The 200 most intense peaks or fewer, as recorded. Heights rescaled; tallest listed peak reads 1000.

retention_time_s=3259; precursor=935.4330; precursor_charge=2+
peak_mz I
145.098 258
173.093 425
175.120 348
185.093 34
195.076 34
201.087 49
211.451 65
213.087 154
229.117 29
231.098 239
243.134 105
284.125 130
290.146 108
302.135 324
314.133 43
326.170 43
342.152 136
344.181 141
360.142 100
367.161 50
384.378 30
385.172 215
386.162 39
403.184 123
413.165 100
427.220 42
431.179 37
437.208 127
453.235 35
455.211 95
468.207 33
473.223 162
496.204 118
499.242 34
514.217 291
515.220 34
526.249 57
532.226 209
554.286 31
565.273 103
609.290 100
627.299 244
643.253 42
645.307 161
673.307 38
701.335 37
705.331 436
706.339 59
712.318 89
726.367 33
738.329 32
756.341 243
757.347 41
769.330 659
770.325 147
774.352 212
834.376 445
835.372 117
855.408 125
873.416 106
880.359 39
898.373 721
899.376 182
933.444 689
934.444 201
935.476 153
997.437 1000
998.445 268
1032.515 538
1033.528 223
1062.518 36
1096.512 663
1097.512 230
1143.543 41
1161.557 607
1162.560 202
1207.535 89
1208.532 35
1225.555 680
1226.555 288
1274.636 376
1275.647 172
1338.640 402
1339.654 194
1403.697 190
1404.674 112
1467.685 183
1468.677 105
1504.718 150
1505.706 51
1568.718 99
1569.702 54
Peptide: TAETELEVVEGM[Oxidation]QFDR (confidence 0.99)
PTMs: oxidation on M12; Elemental formula: C78H124N20O31S; Theoretical neutral mass: 1868.8462 Da; Mass error: +2.8 ppm; Bond coverage: 14 of 15; Source protein: Chaperonin GroEL (groEL, P0CB35); Residues: 182-197; Protein's organism: Brucella abortus; Precursor neutral mass: 1868.851 Da
Marked peaks: 145.098 -> a2, 173.093 -> b2, 175.120 -> y1, 201.087 -> internal-AE, 213.087 -> internal-ET-18, 229.117 -> internal-EV, 231.098 -> internal-ET, 243.134 -> internal-EL, 284.125 -> b3-18, 290.146 -> y2, 302.135 -> b3, 326.170 -> internal-TEL-18, 344.181 -> internal-TEL, 360.142 -> internal-ETE, 385.172 -> b4-18, 403.184 -> b4, 431.179 -> internal-AETE, 437.208 -> y3, 473.223 -> internal-ETEL, 514.217 -> b5-18, 515.220 -> b5-18 isotope, 532.226 -> b5, 565.273 -> y4, 627.299 -> b6-18, 645.307 -> b6, 705.331 -> y6-64, 706.339 -> y6-64 isotope, 712.318 -> y5, 756.341 -> b7-18, 757.347 -> b7-18 isotope, 769.330 -> y6, 774.352 -> b7, 834.376 -> y7-64, 835.372 -> y7-64 isotope, 855.408 -> b8-18, 873.416 -> b8, 880.359 -> y7-18, 898.373 -> y7, 899.376 -> y7 isotope, 933.444 -> y8-64, 934.444 -> y8-64 isotope, 997.437 -> y8, 998.445 -> y8 isotope, 1032.515 -> y9-64, 1096.512 -> y9, 1097.512 -> y9 isotope, 1161.557 -> y10-64, 1162.560 -> y10-64 isotope, 1207.535 -> y10-18, 1208.532 -> y10-18 isotope, 1225.555 -> y10, 1226.555 -> y10 isotope, 1274.636 -> y11-64, 1275.647 -> y11-64 isotope, 1338.640 -> y11, 1339.654 -> y11 isotope, 1467.685 -> y12, 1468.677 -> y12 isotope, 1568.718 -> y13

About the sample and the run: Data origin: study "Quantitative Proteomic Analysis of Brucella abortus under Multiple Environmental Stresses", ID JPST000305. The sample was prepared from Brucella abortus. Sample conditions: strain: 104-M; material: cells. Digestion of the proteins employed trypsin. Spectra were acquired on Q Exactive.